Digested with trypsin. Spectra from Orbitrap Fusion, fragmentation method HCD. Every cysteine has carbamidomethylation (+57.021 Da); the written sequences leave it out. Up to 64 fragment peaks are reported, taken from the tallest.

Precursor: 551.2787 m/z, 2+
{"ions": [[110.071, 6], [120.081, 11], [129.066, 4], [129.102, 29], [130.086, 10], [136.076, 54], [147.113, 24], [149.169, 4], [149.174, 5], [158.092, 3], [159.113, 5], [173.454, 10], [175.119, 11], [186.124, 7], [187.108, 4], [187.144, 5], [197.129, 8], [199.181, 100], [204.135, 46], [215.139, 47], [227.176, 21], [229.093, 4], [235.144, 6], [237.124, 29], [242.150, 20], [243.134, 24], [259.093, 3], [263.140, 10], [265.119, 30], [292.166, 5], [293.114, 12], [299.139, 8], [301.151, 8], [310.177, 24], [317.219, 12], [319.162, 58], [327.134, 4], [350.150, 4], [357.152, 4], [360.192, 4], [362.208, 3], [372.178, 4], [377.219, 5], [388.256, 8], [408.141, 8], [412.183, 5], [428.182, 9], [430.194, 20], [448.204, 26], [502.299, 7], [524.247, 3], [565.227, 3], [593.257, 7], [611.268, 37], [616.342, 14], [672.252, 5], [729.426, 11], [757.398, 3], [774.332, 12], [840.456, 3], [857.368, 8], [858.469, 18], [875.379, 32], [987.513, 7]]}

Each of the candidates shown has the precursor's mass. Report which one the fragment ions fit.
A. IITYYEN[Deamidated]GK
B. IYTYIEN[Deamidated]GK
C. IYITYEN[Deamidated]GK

Answer: A
Matched b and y ions per candidate: 8 for A, 4 for B and 5 for C.

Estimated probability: 99%
Fragment ions: 147.11 (y1), 204.14 (y2), 319.16 (y3), 448.20 (y4), 611.27 (y5), 774.33 (y6), 875.38 (y7), 227.18 (b2), 129.10 (y1-H2O), 130.09 (y1-NH3), 186.12 (y2-H2O), 187.11 (y2-NH3), 301.15 (y3-H2O), 430.19 (y4-H2O), 593.26 (y5-H2O), 857.37 (y7-H2O), 199.18 (a2), 187.14 (int(IT-CO)), 197.13 (int(IT-H2O)), 215.14 (int(IT)), 237.12 (int(TY-CO)), 265.12 (int(TY)), 293.11 (int(YE)), 299.14 (int(YY-CO)), 327.13 (int(YY)), 408.14 (int(YEN[Deamidated])), 428.18 (int(TYY)), 136.08 (Y immonium)